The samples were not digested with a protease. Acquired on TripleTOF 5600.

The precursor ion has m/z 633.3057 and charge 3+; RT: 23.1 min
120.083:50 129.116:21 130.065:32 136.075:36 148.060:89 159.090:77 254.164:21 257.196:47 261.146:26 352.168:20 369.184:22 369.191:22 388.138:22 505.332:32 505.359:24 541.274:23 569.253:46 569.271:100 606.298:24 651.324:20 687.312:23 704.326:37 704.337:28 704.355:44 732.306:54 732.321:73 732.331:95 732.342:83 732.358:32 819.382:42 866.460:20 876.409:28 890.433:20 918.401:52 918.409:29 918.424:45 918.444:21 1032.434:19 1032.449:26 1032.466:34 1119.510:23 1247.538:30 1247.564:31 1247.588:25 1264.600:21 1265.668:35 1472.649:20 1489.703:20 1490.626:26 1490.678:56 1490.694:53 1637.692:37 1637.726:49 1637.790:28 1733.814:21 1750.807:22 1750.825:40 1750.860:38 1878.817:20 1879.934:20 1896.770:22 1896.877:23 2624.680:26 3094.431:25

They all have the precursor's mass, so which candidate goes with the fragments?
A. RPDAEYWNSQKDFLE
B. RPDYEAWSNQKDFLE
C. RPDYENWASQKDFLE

(A)
Number of matched b and y ions: 16 for A, 13 for B and 13 for C.

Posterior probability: 90%
Fragment annotation: {"148.060": "y(1) +E", "261.146": "y(2) +L", "651.324": "y(5) +KDF", "866.460": "y(7) +SQ", "254.164": "b(2) +RP", "369.191": "b(3) +D", "569.271": "b(5) +AE", "732.331": "b(6) +Y", "918.409": "b(7) +W", "1032.449": "b(8) +N", "1119.510": "b(9) +S", "1247.538": "b(10) +Q", "1490.678": "b(12) +KD", "1637.726": "b(13) +F", "819.382": "b(13)++", "1750.825": "b(14) +L", "352.168": "b(3)-NH3", "1472.649": "b(12)-H2O", "1733.814": "b(14)-NH3", "129.116": "a(1)", "541.274": "a(5)", "704.337": "a(6)", "120.083": "immonium F", "136.075": "immonium Y", "159.090": "immonium W"}